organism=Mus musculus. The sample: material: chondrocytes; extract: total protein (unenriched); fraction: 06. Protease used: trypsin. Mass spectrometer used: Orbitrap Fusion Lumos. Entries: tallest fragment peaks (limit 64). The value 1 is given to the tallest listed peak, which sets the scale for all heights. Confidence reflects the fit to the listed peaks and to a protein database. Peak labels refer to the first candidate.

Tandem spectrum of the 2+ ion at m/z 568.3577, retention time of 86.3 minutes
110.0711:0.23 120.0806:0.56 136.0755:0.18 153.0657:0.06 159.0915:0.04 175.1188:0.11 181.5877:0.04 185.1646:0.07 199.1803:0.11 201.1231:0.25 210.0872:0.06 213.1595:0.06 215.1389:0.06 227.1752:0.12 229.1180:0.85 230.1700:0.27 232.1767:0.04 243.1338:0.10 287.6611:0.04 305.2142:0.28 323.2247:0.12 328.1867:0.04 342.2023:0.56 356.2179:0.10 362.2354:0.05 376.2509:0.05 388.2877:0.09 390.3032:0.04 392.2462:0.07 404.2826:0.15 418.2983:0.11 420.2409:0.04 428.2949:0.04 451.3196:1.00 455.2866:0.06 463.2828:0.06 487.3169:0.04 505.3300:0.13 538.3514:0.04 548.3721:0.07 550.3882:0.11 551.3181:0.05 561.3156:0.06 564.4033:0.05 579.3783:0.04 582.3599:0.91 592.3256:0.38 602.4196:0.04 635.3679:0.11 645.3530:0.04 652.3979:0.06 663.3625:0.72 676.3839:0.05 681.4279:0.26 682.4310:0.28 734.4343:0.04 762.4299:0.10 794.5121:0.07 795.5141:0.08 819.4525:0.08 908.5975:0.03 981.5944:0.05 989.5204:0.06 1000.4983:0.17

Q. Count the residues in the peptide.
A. Peptide length = 7 residues.

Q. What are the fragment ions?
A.
451.3196 y1 +K[TMTpro]
582.3599 y2 +M
681.4279 y3 +V
794.5121 y4 +L
229.1180 b2 +VE
342.2023 b3 +L
455.2866 b4 +L
201.1231 a2
356.2179 ELL internal
305.2142 whole tag

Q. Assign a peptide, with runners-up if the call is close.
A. VELLVMK[TMTpro]
Est. probability: 0.95
Other possibilities: n/a